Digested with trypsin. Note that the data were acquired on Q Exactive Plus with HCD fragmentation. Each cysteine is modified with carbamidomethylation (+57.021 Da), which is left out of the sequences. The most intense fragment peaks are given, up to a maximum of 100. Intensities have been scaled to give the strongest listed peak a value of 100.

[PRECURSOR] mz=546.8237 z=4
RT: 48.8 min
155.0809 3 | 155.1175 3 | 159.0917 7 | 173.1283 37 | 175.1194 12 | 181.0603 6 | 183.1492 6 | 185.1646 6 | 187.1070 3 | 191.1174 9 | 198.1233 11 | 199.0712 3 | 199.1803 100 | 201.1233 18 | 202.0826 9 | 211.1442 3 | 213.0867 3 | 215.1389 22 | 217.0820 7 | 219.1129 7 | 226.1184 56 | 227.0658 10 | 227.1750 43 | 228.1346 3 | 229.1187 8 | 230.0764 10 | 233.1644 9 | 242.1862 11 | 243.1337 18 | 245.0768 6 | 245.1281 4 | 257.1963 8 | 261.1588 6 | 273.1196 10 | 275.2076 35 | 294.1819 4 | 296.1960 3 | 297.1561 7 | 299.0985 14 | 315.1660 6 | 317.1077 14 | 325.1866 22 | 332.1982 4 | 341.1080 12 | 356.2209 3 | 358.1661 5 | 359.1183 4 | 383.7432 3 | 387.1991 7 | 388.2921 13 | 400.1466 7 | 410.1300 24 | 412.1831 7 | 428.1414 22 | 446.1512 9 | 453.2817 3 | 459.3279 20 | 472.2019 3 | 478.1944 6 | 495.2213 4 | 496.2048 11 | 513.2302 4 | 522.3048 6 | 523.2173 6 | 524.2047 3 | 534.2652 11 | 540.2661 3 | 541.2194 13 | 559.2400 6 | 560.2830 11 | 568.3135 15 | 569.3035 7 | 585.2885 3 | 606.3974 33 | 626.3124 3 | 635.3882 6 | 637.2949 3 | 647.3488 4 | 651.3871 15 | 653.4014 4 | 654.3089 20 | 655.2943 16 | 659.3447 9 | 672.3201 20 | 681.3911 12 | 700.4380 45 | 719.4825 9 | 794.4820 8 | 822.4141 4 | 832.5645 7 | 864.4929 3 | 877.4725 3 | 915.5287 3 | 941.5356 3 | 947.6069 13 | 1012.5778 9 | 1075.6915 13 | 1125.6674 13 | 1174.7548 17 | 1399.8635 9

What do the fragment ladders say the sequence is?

The precursor has m/z 546.8237 and charge 4+, which gives a neutral mass of 2183.266 Da.

y series from the C-terminal end, starting value H2O + H+ (19.018):
y2 275.2076: +256.1898 = perhaps K + K
y3 388.2921: +113.0845 = L/I
y4 459.3279: +71.0358 = A
y5 606.3974: +147.0695 = F
y6 719.4825: +113.0851 = L/I
y7 832.5645: +113.0820 = L/I
y9 1075.6915: +243.1270 = a gap that fits D + K, or R + S (order open)
y10 1174.7548: +99.0633 = V
y12 1399.8635: +225.1087 = a gap that fits P + Q (order open)
Last y ion to whole peptide (MH+): 784.41 = an unresolved gap

b ions in order from the N-terminus, measured from a proton (1.007):
b2 227.1750: +226.1677 = perhaps L/I + L/I
b3 356.2209: +129.0459 = E
b5 585.2885: +229.0676 = a gap that fits D + N (order open)
b6 672.3201: +87.0316 = S

From b 672.3201, y 1399.8635 and the neutral mass: 113.10 = L/I

Reading, N- to C-terminus: (226.1677 Da)E(229.0676 Da)SL(225.1087 Da)V(243.1270 Da)LLFAL(256.1898 Da) (unresolved stretches are given as masses). I and L are not distinguished.

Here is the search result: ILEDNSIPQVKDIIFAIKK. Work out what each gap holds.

226.1677 = IL (calculated 226.168)
229.0676 = DN (calculated 229.070)
225.1087 = PQ (calculated 225.111)
243.1270 = KD (calculated 243.122)
256.1898 = KK (calculated 256.190)
The peptide's calculated mass is 2183.257 Da.

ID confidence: 0.99
Peak identities: 199.1803 -> a2 | 227.1750 -> b2 | 257.1963 -> y2-H2O | 275.2076 -> y2 | 297.1561 -> NSI-H2O internal | 299.0985 -> DNS-H2O internal | 315.1660 -> NSI internal | 317.1077 -> DNS internal | 325.1866 -> PQV internal | 332.1982 -> IFA internal | 341.1080 -> EDN-H2O internal | 356.2209 -> b3 | 359.1183 -> EDN internal | 388.2921 -> y3 | 446.1512 -> EDNS internal | 453.2817 -> PQVK internal | 459.3279 -> y4 | 472.2019 -> LEDN internal | 568.3135 -> PQVKD internal | 585.2885 -> b5 | 606.3974 -> y5 | 654.3089 -> b6-H2O | 655.2943 -> b6-NH3 | 672.3201 -> b6 | 681.3911 -> PQVKDI internal | 700.4380 -> y12²⁺ | 719.4825 -> y6 | 832.5645 -> y7 | 1075.6915 -> y9 | 1174.7548 -> y10 | 1399.8635 -> y12